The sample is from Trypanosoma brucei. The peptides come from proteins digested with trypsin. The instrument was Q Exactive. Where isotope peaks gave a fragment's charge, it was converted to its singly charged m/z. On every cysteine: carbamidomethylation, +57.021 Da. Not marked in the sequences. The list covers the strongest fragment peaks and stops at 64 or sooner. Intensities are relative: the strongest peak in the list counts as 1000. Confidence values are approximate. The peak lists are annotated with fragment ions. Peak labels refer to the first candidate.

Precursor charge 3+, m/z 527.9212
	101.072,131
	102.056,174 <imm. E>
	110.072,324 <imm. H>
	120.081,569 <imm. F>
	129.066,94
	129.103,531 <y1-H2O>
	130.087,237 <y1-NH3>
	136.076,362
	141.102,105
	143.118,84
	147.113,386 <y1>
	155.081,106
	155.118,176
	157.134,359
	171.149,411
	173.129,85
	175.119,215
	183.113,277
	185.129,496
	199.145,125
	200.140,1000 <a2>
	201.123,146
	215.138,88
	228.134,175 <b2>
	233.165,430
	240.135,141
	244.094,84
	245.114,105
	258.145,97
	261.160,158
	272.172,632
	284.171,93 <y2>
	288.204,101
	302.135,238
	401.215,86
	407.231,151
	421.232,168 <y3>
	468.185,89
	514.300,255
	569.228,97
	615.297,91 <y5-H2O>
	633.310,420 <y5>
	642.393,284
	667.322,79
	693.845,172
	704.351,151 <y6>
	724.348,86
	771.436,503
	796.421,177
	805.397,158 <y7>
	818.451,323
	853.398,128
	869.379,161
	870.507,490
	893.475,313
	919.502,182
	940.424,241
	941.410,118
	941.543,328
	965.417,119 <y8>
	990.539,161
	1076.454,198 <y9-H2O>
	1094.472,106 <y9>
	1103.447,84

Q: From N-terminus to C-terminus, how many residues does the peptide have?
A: The peptide is 13 residues long.

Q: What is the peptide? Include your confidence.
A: NIFIECTAPDHHK
Probability: 0.99
Alternative assignments: none in contention